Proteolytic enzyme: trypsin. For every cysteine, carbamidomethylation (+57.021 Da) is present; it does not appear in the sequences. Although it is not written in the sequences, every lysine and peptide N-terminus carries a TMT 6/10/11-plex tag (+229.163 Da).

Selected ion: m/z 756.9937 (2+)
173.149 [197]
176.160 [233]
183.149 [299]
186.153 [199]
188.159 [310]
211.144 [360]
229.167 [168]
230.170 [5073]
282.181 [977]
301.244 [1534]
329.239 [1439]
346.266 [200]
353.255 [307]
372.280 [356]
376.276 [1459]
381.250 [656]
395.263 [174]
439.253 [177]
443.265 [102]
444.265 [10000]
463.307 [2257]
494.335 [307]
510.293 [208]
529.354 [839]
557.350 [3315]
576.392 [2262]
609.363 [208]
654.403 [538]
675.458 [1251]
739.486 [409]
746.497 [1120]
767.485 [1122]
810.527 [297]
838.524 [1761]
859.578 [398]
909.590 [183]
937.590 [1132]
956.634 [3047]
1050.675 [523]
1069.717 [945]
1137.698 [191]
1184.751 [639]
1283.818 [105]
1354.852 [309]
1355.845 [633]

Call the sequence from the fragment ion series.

Given a precursor m/z of 756.9937 and a charge of 2+, the neutral mass equals 1511.973 Da.

y-ion series, C-terminus onward, starting at 19.018 (water plus a proton):
y1 376.276: +357.258 = K(+229.16)
y2 463.307: +87.031 = S
y3 576.392: +113.085 = L/I
y4 675.458: +99.066 = V
y5 746.497: +71.039 = A
y6 859.578: +113.081 = L/I
y7 956.634: +97.056 = P
y8 1069.717: +113.083 = L/I
y9 1184.751: +115.034 = D
Subtracting the last y ion from MH+: 328.23 = V with the terminal +229.16

b series, read from the N-terminus, beginning at a proton (1.007):
b1 329.239: +328.232 = V with the terminal +229.16
b2 444.265: +115.026 = D
b3 557.350: +113.085 = L/I
b4 654.403: +97.053 = P
b5 767.485: +113.082 = L/I
b6 838.524: +71.039 = A
b7 937.590: +99.066 = V
b8 1050.675: +113.085 = L/I
b9 1137.698: +87.023 = S
Step from the final b ion to the whole peptide (MH+ - H2O): 357.27 = K(+229.16)

For the matched peptide, VDLPLAVLSK, the calculated mass is 1511.969 Da. The steps do not tell L from I, so the letters chosen there are not shown by the ladders.

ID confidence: 0.99
Peak labels:
int LP-CO: 183.149
int LP: 211.144
cleaved tag: 230.170
int PLA: 282.181
a1: 301.244
b1: 329.239
y1: 376.276
int PLAV: 381.250
int LPLA: 395.263
int DLPL: 439.253
b2: 444.265
y2: 463.307
int PLAVL: 494.335
a3: 529.354
b3: 557.350
y3: 576.392
b4: 654.403
y4: 675.458
a5: 739.486
y5: 746.497
b5: 767.485
a6: 810.527
b6: 838.524
y6: 859.578
b7: 937.590
y7: 956.634
b8: 1050.675
y8: 1069.717
b9: 1137.698
y9: 1184.751